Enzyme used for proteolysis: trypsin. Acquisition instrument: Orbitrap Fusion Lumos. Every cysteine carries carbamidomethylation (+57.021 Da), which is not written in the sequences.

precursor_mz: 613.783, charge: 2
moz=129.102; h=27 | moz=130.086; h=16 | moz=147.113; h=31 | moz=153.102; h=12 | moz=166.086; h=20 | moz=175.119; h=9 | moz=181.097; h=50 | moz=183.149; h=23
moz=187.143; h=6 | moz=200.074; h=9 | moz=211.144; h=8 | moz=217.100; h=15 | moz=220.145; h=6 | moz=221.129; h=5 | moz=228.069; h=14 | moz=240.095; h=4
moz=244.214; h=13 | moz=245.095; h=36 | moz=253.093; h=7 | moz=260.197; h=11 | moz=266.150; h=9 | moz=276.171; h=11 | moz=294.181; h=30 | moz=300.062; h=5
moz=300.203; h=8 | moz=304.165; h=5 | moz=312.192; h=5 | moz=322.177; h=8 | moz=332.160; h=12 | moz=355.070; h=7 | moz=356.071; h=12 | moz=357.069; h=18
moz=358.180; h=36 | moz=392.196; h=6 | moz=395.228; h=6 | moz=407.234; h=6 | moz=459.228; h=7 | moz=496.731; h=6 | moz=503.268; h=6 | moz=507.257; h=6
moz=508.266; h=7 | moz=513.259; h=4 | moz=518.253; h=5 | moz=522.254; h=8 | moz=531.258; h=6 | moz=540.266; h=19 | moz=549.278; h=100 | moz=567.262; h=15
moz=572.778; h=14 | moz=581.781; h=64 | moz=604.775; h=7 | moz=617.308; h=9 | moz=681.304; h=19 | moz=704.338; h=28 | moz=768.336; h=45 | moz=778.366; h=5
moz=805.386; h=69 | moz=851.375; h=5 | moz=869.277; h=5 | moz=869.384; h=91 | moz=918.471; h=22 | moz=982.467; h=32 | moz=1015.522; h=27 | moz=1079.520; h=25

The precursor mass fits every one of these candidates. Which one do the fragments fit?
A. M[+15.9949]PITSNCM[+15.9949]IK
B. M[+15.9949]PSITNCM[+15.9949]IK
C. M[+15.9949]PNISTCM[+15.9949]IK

The answer is A, M[+15.9949]PITSNCM[+15.9949]IK. Tally of matched b and y ions: 13 for A, 9 for B and 8 for C.

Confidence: 99%
Fragment annotation:
m/z 147.113: y1
m/z 260.197: y2
m/z 407.234: y3
m/z 567.262: y4
m/z 681.304: y5
m/z 768.336: y6
m/z 869.384: y7
m/z 982.467: y8
m/z 1079.520: y9
m/z 540.266: y9²⁺
m/z 245.095: b2
m/z 358.180: b3
m/z 459.228: b4
m/z 129.102: y1-H2O
m/z 130.086: y1-NH3
m/z 503.268: y4-CH4SO
m/z 617.308: y5-CH4SO
m/z 704.338: y6-CH4SO
m/z 805.386: y7-CH4SO
m/z 851.375: y7-H2O
m/z 918.471: y8-CH4SO
m/z 1015.522: y9-CH4SO
m/z 508.266: y9-CH4SO²⁺
m/z 531.258: y9-H2O²⁺
m/z 181.097: b2-CH4SO
m/z 294.181: b3-CH4SO
m/z 395.228: b4-CH4SO
m/z 217.100: a2
m/z 581.781: prec-CH4SO²⁺
m/z 604.775: prec-H2O²⁺
m/z 312.192: PIT internal